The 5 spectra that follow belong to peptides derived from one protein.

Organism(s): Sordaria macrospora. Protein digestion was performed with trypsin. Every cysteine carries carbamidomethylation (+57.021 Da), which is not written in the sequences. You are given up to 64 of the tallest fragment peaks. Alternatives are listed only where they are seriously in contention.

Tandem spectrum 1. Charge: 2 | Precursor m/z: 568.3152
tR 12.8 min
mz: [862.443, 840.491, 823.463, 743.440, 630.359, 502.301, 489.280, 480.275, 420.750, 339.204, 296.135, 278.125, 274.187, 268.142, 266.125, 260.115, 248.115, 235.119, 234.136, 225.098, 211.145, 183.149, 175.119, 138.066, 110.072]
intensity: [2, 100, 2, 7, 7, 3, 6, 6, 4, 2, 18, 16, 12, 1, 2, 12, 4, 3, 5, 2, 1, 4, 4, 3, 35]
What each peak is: 110.072 [immonium H], 175.119 [y1], 183.149 [internal-PI-CO], 211.145 [internal-PI], 225.098 [internal-SH], 235.119 [internal-HP], 268.142 [a3], 274.187 [y2], 278.125 [b3-H2O], 296.135 [b3], 339.204 [internal-PIQ], 420.750 [y7^2], 480.275 [y8-H2O^2], 489.280 [y8^2], 502.301 [y4], 630.359 [y5], 743.440 [y6], 823.463 [y7-NH3], 840.491 [y7], 862.443 [b8]
Likeliest peptide: ASHPIQVEVR (confidence 99%)

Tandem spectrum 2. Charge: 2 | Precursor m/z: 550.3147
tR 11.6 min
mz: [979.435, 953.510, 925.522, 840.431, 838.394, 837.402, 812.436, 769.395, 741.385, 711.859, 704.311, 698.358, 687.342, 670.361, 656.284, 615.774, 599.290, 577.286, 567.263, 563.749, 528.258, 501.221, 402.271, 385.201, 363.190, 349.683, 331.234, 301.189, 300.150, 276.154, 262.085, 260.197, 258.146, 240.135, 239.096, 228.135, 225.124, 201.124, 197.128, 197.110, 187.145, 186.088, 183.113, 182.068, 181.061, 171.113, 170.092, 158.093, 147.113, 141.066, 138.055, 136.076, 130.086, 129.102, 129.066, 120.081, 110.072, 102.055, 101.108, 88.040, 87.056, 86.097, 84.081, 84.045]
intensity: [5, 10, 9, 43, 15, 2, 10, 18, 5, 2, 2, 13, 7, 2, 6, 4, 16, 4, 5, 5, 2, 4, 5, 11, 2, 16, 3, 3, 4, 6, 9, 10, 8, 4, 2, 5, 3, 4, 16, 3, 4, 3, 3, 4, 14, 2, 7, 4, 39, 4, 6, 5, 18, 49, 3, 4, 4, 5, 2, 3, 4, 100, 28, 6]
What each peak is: 84.081 [immonium K-NH3], 86.097 [immonium L/I], 87.056 [immonium N], 88.040 [immonium D], 101.108 [immonium K], 129.102 [y1-H2O], 130.086 [y1-NH3], 147.113 [y1], 158.093 [internal-AN-CO], 171.113 [internal-AV], 186.088 [internal-AN], 260.197 [y2], 300.150 [b6^2], 331.234 [y3], 349.683 [b7^2], 385.201 [b8^2], 402.271 [y4], 528.258 [b5], 599.290 [b6], 670.361 [a7], 698.358 [b7], 769.395 [b8], 812.436 [a9], 840.431 [b9], 925.522 [a10], 953.510 [b10]
Likeliest peptide: RDAANAVAAIK (confidence 99%)

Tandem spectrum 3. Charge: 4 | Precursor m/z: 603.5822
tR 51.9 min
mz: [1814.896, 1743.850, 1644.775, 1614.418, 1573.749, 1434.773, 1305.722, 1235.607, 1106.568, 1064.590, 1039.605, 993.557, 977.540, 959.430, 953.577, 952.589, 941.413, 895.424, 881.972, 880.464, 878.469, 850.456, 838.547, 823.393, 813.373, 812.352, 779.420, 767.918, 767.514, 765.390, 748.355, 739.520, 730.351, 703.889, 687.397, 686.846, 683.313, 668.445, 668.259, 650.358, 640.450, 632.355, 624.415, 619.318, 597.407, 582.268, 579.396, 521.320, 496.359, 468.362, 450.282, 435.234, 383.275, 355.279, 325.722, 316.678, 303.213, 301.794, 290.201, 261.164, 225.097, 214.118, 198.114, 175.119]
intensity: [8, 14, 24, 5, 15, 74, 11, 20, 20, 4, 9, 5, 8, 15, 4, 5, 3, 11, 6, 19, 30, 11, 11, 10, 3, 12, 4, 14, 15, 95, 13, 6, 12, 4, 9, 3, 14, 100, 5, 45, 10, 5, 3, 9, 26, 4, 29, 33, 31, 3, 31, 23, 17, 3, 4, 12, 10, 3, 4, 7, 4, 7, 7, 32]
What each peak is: 175.119 [y1], 225.097 [internal-SH], 261.164 [y4^2], 290.201 [b5-H2O^2], 303.213 [y2], 316.678 [y5-H2O^2], 325.722 [b6-H2O^2], 355.279 [a3], 383.275 [b3], 450.282 [y3], 468.362 [a4], 496.359 [b4], 521.320 [y4], 579.396 [b5-H2O], 597.407 [b5], 632.355 [y5-H2O], 640.450 [a6], 650.358 [y5], 668.445 [b6], 686.846 [y11^2], 730.351 [y12^2], 739.520 [a7], 748.355 [y6-NH3], 765.390 [y6], 767.514 [b7], 838.547 [b8], 878.469 [y7], 952.589 [b9], 977.540 [y8], 1106.568 [y9], 1235.607 [y10], 1305.722 [b12], 1434.773 [b13], 1573.749 [y13], 1644.775 [y14], 1743.850 [y15], 1814.896 [y16]
Likeliest peptide: RLLLTAVANSHEEVIDEAFKR (confidence 99%)
Likely also present: KISAVSTYFETM(ox)PYR [z=3] - 435.234 [y3], 582.268 [y4], 683.313 [y5], 687.397 [b7], 812.352 [y6], 959.430 [y7]

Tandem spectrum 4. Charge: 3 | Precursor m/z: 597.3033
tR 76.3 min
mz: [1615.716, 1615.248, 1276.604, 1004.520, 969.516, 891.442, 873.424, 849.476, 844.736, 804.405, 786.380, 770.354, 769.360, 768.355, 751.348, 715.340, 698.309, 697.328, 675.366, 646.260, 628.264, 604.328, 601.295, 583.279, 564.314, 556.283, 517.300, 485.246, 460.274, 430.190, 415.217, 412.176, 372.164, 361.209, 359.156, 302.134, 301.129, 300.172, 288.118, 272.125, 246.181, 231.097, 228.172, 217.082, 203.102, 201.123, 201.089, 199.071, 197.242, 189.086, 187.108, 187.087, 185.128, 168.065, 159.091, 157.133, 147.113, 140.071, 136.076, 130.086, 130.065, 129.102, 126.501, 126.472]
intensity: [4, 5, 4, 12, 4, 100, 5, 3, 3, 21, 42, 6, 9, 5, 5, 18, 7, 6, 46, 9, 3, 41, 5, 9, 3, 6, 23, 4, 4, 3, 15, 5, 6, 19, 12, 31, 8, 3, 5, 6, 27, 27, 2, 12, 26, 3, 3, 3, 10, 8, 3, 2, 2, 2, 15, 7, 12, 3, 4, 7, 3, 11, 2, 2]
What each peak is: 129.102 [y1-H2O], 130.086 [y1-NH3], 147.113 [y1], 157.133 [internal-AL-CO], 159.091 [immonium W], 185.128 [internal-AL], 189.086 [internal-SE-CO], 199.071 [internal-SE-H2O], 201.089 [internal-EA], 201.123 [internal-LS], 203.102 [a2], 217.082 [internal-SE], 228.172 [y2-H2O], 231.097 [b2], 246.181 [y2], 272.125 [internal-GVD], 288.118 [internal-SEA], 300.172 [internal-LW], 301.129 [internal-WN], 302.134 [b3], 359.156 [internal-SGVD], 361.209 [y3], 372.164 [internal-WNA], 415.217 [b4], 460.274 [y4], 485.246 [internal-ALWN], 517.300 [y5], 583.279 [b5-H2O], 601.295 [b5], 604.328 [y6], 675.366 [y7], 697.328 [b6-H2O], 698.309 [b6-NH3], 715.340 [b6], 768.355 [b7-H2O], 769.360 [b7-NH3], 786.380 [b7], 804.405 [y8], 873.424 [y9-H2O], 891.442 [y9], 1004.520 [y10]
Likeliest peptide: TEALWNALSEASGVDVK (confidence 99%)

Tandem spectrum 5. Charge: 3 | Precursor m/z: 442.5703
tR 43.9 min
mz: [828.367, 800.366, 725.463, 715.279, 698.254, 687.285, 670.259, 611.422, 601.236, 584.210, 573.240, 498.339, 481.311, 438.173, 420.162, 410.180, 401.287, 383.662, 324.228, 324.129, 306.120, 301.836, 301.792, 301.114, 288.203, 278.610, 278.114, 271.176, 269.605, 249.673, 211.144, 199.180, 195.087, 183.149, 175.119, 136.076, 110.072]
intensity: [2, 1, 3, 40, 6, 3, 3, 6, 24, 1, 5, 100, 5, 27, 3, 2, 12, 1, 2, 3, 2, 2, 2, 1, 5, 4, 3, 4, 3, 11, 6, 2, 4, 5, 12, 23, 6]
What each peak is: 110.072 [immonium H], 136.076 [immonium Y], 175.119 [y1], 183.149 [internal-IP-CO], 195.087 [b2], 211.144 [internal-IP], 249.673 [y4^2], 271.176 [y2-NH3], 278.114 [internal-NY], 288.203 [y2], 301.114 [internal-GEN], 306.120 [b3-H2O], 324.129 [b3], 324.228 [internal-IPL], 401.287 [y3], 410.180 [a4], 420.162 [b4-H2O], 438.173 [b4], 481.311 [y4-NH3], 498.339 [y4], 573.240 [a5], 584.210 [b5-NH3], 601.236 [b5], 611.422 [y5], 687.285 [a6], 698.254 [b6-NH3], 715.279 [b6], 725.463 [y6], 800.366 [a7], 828.367 [b7]
Likeliest peptide: HGENYNIPLLR (confidence 99%)

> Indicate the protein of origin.
Leukotriene A-4 hydrolase homolog (SMACR_09169, A0A8S9A0X3).

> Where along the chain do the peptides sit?
ASHPIQVEVR (519-528), TEALWNALSEASGVDVK (579-595), HGENYNIPLLR (793-803), RLLLTAVANSHEEVIDEAFKR (805-825), RDAANAVAAIK (853-863).

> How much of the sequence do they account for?
They cover 7% of the protein, 70 of its 1022 residues.